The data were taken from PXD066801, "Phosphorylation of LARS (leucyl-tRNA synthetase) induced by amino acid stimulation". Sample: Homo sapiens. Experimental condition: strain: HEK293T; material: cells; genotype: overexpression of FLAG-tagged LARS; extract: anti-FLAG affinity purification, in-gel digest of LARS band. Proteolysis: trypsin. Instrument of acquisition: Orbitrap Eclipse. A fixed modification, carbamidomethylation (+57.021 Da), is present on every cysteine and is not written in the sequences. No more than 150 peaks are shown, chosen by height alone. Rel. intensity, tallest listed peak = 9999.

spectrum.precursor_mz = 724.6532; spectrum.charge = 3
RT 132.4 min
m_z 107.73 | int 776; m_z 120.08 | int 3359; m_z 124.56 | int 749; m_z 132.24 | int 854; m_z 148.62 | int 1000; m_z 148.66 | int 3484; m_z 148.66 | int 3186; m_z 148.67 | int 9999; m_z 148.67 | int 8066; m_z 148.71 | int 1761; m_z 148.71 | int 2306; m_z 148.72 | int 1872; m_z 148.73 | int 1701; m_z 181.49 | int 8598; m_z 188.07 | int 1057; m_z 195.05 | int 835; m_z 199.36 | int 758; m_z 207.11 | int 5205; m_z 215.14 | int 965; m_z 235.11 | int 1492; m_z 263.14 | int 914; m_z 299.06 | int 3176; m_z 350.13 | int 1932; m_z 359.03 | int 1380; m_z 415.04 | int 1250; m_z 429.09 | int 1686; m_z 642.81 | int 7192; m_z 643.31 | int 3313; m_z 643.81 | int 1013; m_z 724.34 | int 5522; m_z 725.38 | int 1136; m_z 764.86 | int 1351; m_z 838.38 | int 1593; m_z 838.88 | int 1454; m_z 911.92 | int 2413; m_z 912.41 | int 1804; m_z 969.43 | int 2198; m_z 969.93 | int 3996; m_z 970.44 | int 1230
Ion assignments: 642.81 y10^2, 764.86 y12^2, 838.38 y13^2, 911.92 y14^2, 969.43 y15^2, 235.11 b2, 350.13 b3, 207.11 a2, 120.08 Imm-F, 643.31 y10^2 isotope, 643.81 y10^2 2nd isotope, 838.88 y13^2 isotope, 969.93 y15^2 isotope
Proposed sequence: SFDFFEDPFEDFFGNRR, probability 90%
PTMs: none; Elemental formula: C102H130N24O30; Calculated monoisotopic mass: 2170.9385 Da; From protein: DnaJ homolog subfamily B member 6 (DNAJB6, O75190); Protein's organism: Homo sapiens; Specificity: one end was not made by the enzyme